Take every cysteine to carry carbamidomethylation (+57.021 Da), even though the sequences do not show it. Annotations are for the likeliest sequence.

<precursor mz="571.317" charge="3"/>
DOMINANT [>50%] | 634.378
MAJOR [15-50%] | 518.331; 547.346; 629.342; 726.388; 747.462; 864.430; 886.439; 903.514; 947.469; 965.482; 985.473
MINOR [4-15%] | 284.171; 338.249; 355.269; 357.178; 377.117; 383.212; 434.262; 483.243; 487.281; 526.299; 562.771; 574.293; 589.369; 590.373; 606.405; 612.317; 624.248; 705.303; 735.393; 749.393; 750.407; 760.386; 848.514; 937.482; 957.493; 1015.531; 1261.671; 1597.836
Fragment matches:
634.378 → y6
747.462 → y7
947.469 → b8-H2O
547.346 → y5
864.430 → b7
965.482 → b8
518.331 → b4
434.262 → y4
1261.671 → b11-NH3
749.393 → b6
848.514 → y8
589.369 → b5
355.269 → b3
574.293 → b10-H2O(2+)
338.249 → b3-NH3
483.243 → b8(2+)
937.482 → a8
Rank 1: KILYACDTLSLSSIK (0.99)
Modifications: only the fixed ones; Monoisotopic mass: 1710.9226 Da; Bond coverage: 9 of 14; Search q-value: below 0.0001; Taxon: Flavobacterium johnsoniae; Precursor neutral mass: 1710.929 Da

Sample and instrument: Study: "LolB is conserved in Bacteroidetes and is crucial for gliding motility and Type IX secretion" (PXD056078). Sample species: Flavobacterium johnsoniae. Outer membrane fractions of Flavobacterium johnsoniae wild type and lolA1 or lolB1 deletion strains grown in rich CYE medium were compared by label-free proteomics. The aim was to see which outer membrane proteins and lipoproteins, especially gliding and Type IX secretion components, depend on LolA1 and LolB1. The peptides come from proteins digested with trypsin. Source instrument: timsTOF Pro.